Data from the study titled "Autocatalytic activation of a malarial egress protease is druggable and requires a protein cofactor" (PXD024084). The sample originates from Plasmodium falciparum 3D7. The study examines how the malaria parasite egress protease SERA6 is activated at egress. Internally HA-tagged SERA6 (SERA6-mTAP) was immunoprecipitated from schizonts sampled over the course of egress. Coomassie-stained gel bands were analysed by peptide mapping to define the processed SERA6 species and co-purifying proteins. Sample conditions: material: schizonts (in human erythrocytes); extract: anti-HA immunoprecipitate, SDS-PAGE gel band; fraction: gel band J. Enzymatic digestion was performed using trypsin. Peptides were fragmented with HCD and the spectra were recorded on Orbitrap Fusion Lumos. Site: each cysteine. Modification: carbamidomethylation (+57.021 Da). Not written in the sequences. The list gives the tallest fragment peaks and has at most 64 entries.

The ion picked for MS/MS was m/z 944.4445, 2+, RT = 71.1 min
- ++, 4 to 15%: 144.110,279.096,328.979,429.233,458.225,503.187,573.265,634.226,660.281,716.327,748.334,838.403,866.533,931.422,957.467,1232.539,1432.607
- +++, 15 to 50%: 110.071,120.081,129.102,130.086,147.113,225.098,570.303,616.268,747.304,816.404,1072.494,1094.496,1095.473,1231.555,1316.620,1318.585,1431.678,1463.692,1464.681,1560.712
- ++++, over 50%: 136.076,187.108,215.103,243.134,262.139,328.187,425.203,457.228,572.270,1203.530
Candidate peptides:
1) DVLELSHYDMIFYDK (confidence 0.99)
Chemical formula: C87H126N18O27S; Matched intensity: 86%; Bond coverage: 13 of 14; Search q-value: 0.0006; Source protein: Merozoite surface protein MSA180 (PF3D7_1014100, Q8IJQ4); Protein positions: 578-592; Precursor neutral mass: 1886.874 Da; Specificity: one end was not made by the enzyme; Stretches of unproven order: D1-V2
Fragment matches: 147.113 [y_1], 262.139 [y_2], 425.203 [y_3], 572.270 [y_4], 816.404 [y_6], 931.422 [y_7], 1094.496 [y_8], 1231.555 [y_9], 616.268 [y_9 2+], 1318.585 [y_10], 1431.678 [y_11], 716.327 [y_11 2+], 1560.712 [y_12], 215.103 [b_2], 328.187 [b_3], 457.228 [b_4], 570.303 [b_5], 957.467 [b_8], 1072.494 [b_9], 1203.530 [b_10], 1316.620 [b_11], 1463.692 [b_12], 129.102 [y_1-H2O], 130.086 [y_1-NH3], 187.108 [a_2], 429.233 [a_4], 225.098 [int SH], 243.134 [int LE], 279.096 [int YD], 503.187 [int SHYD], 110.071 [immonium H], 120.081 [immonium F], 136.076 [immonium Y]